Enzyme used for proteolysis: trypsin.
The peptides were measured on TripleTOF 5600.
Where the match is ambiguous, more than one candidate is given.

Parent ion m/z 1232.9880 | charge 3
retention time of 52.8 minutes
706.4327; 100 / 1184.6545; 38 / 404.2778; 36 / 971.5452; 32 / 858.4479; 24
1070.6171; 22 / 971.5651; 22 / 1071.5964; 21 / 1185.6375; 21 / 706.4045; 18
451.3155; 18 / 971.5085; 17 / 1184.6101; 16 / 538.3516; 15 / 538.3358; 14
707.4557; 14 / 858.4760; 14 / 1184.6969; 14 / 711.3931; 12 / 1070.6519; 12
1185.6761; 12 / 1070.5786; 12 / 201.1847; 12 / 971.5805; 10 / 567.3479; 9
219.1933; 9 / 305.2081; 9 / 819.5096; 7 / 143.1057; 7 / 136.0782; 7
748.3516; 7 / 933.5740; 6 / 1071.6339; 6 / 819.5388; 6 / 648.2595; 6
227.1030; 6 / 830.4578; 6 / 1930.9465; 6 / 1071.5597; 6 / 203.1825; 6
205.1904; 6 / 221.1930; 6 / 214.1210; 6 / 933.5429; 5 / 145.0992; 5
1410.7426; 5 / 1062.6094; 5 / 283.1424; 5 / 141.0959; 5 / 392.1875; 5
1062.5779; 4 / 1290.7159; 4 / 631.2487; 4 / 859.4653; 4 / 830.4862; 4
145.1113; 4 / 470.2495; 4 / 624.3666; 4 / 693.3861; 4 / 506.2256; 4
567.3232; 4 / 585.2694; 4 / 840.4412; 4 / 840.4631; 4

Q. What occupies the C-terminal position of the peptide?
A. The residue is lysine (K).

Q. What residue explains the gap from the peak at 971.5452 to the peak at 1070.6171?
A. Subtraction gives 99.0719, which matches the residue mass of valine (V) (99.0684).

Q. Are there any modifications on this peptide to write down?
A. Yes. Reportable: an iTRAQ 8-plex tag on the N-terminus and an iTRAQ 8-plex tag on K28.

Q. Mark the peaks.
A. y1 +K(itraq8) 451.3155; y2 +S 538.3516; y4 +PA 706.4327; y5 +L 819.5096; y6 +N 933.5740; y7 +E 1062.6094; y9 +DL 1290.7159; y12^2+ +LLY 840.4631; y14^2+ +VS 933.5429; b1 +(itraq8)-V 404.2778; b2 +Y 567.3479; b3 +G 624.3666; b4 +S 711.3931; b5 +F 858.4760; b6 +L 971.5452; b7 +V 1070.6171; b8 +N 1184.6545; b10 +PE 1410.7426; b4-H2O 693.3861; PE internal 227.1030; PESGYN internal 648.2595; immonium Y 136.0782

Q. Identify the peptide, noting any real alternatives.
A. (itraq8)-VYGSFLVNPESGYNVSLLYDLENLPASK(itraq8) (confident, 99%)

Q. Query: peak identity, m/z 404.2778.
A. That peak, m/z 404.2778, is b1: the first residue (V), charge 1+.

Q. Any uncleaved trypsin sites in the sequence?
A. Zero.

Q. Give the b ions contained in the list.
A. b1, b2, b3, b4, b5, b6, b7, b8 and b10.